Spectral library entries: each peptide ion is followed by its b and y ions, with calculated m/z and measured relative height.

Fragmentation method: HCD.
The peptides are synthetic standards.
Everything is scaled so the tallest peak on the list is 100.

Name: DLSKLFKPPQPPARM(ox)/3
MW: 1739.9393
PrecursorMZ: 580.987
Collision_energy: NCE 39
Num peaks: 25
166.053 10 y1
229.118 36 b2
245.626 3 y4 2+
294.152 18 y5 2+
316.150 8 b3
406.708 14 y7 2+
444.245 9 b4
455.234 94 y8 2+
465.276 11 b8 2+
490.244 26 y4
513.803 3 b9 2+
519.282 8 y9 2+
557.329 21 b5
587.297 100 y5
592.816 2 y10 2+
649.358 5 y11 2+
704.398 12 b6
713.405 4 y12 2+
715.356 7 y6
756.921 4 y13 2+
812.408 25 y7
832.493 5 b7
909.461 39 y8
929.545 2 b8
1037.556 2 y9

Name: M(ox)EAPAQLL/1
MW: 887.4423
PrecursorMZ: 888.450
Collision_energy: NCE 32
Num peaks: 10
132.102 9 y1
277.085 60 b2
348.122 94 b3
373.245 15 y3
445.175 5 b4
516.212 14 b5
541.334 100 y5
612.372 18 y6
644.271 21 b6
757.355 17 b7

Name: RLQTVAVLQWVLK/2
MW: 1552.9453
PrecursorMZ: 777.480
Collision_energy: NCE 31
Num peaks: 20
147.113 28 y1
260.197 48 y2
335.206 5 b6 2+
359.265 17 y3
384.740 11 b7 2+
441.282 25 b8 2+
505.311 9 b9 2+
545.345 12 y4
598.351 38 b10 2+
647.885 8 b11 2+
669.404 13 b6
673.403 3 y5
768.473 41 b7
786.487 7 y6
881.557 29 b8
956.593 3 y8
1009.615 100 b9
1195.695 32 b10
1294.763 43 b11
1407.847 15 b12

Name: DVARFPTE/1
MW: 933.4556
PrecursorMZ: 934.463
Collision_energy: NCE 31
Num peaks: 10
148.060 5 y1
215.103 15 b2
286.140 7 b3
346.161 38 y3
442.241 51 b4
493.229 19 y4
589.309 24 b5
649.330 4 y5
787.410 10 b7
819.436 100 y7

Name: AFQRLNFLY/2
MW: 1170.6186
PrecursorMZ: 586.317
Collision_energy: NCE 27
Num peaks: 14
182.081 34 y1
219.113 4 b2
295.165 16 y2
365.703 7 b6 2+
439.238 28 b7 2+
442.234 1 y3
495.780 4 b8 2+
503.272 5 b4
616.357 5 b5
730.399 26 b6
825.462 3 y6
877.468 100 b7
953.520 12 y7
990.552 50 b8

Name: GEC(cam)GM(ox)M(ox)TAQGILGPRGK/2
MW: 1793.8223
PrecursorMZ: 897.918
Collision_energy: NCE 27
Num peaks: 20
147.113 13 y1
347.102 7 b3
457.288 21 y4
514.310 100 y5
551.159 8 b5
627.394 52 y6
696.360 9 y13 2+
724.871 22 y14 2+
740.478 10 y7
796.355 12 b15 2+
797.499 39 y8
799.242 7 b7
804.886 75 y15 2+
925.558 43 y9
996.595 34 y10
1097.643 33 y11
1168.443 10 b11
1244.678 26 y12
1281.527 15 b12
1338.549 9 b13

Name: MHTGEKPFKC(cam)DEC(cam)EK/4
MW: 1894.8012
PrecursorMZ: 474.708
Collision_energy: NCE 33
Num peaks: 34
147.113 21 y1
261.127 1 b7 3+
269.107 100 b2
276.155 6 y2
370.154 14 b3
404.839 44 y9 3+
420.647 5 y6 2+
427.176 7 b4
436.186 25 y3
444.534 2 b11 3+
447.537 2 y10 3+
464.721 1 b8 2+
484.694 21 y7 2+
487.548 2 b12 3+
509.559 6 y12 3+
540.892 1 b13 3+
543.241 23 y13 3+
556.218 19 b5
558.228 30 y8 2+
565.229 22 y4
588.927 28 y14 3+
606.755 94 y9 2+
608.784 2 b10 2+
666.297 3 b11 2+
670.802 11 y10 2+
680.256 21 y5
684.313 4 b6
735.324 3 y11 2+
763.834 11 y12 2+
814.358 6 y13 2+
840.286 41 y6
968.381 20 y7
1115.450 8 y8
1212.502 6 y9

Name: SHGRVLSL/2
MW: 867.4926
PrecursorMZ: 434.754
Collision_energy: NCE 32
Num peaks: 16
110.071 11 Imm-H
132.102 11 y1
219.134 15 y2
219.614 7 b4 2+
225.098 41 b2
269.148 7 b5 2+
325.690 21 b6 2+
369.206 10 b7 2+
391.238 52 y7 2+
438.221 7 b4
537.289 9 b5
587.388 3 y5
644.409 100 y6
650.373 11 b6
737.405 4 b7
781.468 3 y7

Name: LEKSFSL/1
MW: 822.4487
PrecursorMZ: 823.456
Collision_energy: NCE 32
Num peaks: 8
219.134 19 y2
243.134 25 b2
371.229 34 b3
458.261 73 b4
581.329 100 y5
605.329 34 b5
692.361 39 b6
710.372 20 y6

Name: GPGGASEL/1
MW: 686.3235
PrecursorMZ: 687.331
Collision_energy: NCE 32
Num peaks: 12
155.081 22 b2
212.103 27 b3
261.145 5 y2
269.124 30 b4
340.162 100 b5
348.177 7 y3
419.214 3 y4
427.194 23 b6
476.235 3 y5
533.257 2 y6
556.236 32 b7
630.309 17 y7

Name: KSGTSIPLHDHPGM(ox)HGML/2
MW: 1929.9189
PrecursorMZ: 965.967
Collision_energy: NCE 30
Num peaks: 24
216.134 4 b2
374.203 8 b4
457.223 24 y4
461.235 12 b5
574.320 100 b6
604.258 4 y5
661.280 8 y6
679.311 12 y12 2+
735.853 4 y13 2+
758.332 68 y7
784.456 12 b8
806.388 12 b15 2+
834.899 8 b16 2+
858.403 8 y16 2+
895.391 28 y8
900.419 24 b17 2+
901.919 16 y17 2+
921.515 20 b9
1010.418 12 y9
1036.542 36 b10
1147.477 12 y10
1173.601 44 b11
1260.561 8 y11
1357.614 52 y12